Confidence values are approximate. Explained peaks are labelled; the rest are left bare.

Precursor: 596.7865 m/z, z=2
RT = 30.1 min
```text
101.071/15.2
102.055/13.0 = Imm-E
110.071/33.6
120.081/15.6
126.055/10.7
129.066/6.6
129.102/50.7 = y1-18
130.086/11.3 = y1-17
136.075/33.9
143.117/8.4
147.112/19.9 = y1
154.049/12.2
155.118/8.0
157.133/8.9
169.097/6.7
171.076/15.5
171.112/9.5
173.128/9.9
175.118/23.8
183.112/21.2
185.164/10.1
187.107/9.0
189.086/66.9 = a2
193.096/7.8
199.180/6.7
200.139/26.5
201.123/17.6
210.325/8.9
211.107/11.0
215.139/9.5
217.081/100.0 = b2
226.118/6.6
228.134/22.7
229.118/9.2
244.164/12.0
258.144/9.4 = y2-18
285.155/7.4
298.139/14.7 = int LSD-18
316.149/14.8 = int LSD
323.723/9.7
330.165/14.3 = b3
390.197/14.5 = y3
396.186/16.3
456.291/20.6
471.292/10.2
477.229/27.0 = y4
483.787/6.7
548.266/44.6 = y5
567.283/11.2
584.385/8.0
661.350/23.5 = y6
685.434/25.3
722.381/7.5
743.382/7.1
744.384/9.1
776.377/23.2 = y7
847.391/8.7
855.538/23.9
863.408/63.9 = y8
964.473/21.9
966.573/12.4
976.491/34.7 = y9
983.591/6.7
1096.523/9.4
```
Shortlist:
1. SELSDIASNEK	99%
Elemental formula: C48H81N13O22 | Mass error: -2.9 ppm | Share of listed intensity explained: 47% | Bond coverage: 8 of 10 | Neutral mass: 1191.558 Da | Order not shown by the fragments: S1-E2, N9-E10

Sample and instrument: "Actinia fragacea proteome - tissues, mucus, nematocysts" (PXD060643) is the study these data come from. The sample derives from Actinia fragacea. Sample details: material: nematocysts; extract: SDT buffer protein extract, trypsin digest. Proteolysis was carried out with trypsin. The spectra were recorded on Q Exactive HF.